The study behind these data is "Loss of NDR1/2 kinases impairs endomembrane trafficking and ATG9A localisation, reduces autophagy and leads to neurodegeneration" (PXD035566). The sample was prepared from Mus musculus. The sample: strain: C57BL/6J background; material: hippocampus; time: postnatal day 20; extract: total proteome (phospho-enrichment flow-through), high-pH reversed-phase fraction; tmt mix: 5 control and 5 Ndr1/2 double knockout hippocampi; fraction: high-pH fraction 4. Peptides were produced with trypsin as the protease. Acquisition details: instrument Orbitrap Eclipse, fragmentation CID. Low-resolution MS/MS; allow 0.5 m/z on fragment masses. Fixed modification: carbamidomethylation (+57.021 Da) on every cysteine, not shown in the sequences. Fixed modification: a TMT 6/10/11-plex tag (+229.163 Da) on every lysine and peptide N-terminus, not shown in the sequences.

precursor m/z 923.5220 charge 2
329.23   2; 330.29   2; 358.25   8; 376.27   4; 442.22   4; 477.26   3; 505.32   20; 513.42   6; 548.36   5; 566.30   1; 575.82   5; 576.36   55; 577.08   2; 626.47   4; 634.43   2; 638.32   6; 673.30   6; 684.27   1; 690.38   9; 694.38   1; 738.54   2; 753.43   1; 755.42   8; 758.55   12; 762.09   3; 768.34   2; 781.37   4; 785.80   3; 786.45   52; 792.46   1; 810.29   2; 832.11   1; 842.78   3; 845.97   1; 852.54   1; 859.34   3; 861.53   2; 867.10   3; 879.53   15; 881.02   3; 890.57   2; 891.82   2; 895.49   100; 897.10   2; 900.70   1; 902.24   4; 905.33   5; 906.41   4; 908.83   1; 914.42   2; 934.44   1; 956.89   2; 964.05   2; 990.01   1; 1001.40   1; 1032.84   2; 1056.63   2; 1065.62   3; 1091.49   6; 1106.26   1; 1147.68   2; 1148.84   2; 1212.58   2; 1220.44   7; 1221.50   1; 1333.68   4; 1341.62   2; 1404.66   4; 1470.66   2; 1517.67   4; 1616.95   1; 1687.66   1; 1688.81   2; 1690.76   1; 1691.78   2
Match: VLAIEYFFEEK [0.99]
Mods: only the fixed ones
Error: -1.9 ppm
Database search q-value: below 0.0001
Taxon: Mus musculus
Order not fixed by the main ion series: Y6-F7, F8-E9
Assignments:
* 329.23 = b1
* 358.25 = y1-H2O
* 376.27 = y1
* 442.22 = b2
* 505.32 = y2
* 513.42 = b3
* 626.47 = b4
* 755.42 = b5
* 781.37 = y4
* 890.57 = a6
* 914.42 = precursor-H2O 2+
* 1065.62 = b7
* 1091.49 = y6
* 1220.44 = y7
* 1221.50 = y7 iso1
* 1333.68 = y8
* 1341.62 = b9
* 1404.66 = y9
* 1517.67 = y10